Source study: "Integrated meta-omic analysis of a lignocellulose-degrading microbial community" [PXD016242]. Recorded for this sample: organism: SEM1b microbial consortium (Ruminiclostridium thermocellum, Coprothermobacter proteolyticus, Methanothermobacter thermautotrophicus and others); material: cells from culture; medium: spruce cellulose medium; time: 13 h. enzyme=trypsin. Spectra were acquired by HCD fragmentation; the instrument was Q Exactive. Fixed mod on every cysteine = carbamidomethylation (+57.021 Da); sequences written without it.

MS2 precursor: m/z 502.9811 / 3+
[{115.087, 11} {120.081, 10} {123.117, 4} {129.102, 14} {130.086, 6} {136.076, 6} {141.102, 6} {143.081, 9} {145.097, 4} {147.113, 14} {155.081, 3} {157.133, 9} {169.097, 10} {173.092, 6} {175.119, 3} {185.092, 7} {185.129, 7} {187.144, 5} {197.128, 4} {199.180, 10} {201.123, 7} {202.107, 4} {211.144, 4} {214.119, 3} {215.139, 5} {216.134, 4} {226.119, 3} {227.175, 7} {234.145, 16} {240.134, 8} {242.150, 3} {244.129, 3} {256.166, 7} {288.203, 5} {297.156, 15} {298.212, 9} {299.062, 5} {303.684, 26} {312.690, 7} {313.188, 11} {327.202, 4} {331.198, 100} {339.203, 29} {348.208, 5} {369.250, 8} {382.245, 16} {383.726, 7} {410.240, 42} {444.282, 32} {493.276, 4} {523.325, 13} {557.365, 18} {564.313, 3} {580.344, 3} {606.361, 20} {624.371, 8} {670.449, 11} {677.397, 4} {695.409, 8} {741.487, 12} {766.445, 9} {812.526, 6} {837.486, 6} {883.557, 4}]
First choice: PAAGLITAAALILPSK
Estimated confidence: 99%
Modifications: none | Molecular formula: C70H123N17O19 | Calculated mass: 1505.9181 Da | Precursor error: +2.2 ppm | Protein: Metal dependent phosphohydrolase (Cthe_0145, A3DBQ7) | Taxon: Acetivibrio thermocellus | Precursor neutral mass: 1505.921 Da | Cleavage: one end was not made by the enzyme | Order not shown by the fragments: P1-A2
Matched peaks: {"147.113": "y1+", "234.145": "y2+", "331.198": "y3+", "444.282": "y4+", "557.365": "y5+", "670.449": "y6+", "741.487": "y7+", "812.526": "y8+", "883.557": "y9+", "169.097": "b2+", "240.134": "b3+", "297.156": "b4+", "410.240": "b5+", "523.325": "b6+", "624.371": "b7+", "695.409": "b8+", "766.445": "b9+", "837.486": "b10+", "129.102": "y1-H2O+", "130.086": "y1-NH3+", "216.134": "y2-H2O+", "313.188": "y3-H2O+", "606.361": "b7-H2O+", "677.397": "b8-H2O+", "141.102": "a2+", "382.245": "a5+", "115.087": "internal-AA-CO", "143.081": "internal-AA", "145.097": "internal-TA-CO", "155.081": "internal-TA-H2O", "157.133": "internal-AL-CO", "173.092": "internal-TA", "185.092": "internal-PS", "185.129": "internal-AL", "187.144": "internal-IT-CO", "197.128": "internal-IT-H2O", "199.180": "internal-LI-CO", "211.144": "internal-LP", "214.119": "internal-AAA", "215.139": "internal-IT", "226.119": "internal-TAA-H2O", "227.175": "internal-LI", "242.150": "internal-AGL", "244.129": "internal-TAA", "256.166": "internal-AAL", "298.212": "internal-ALI", "327.202": "internal-AAAL", "369.250": "internal-AALI"}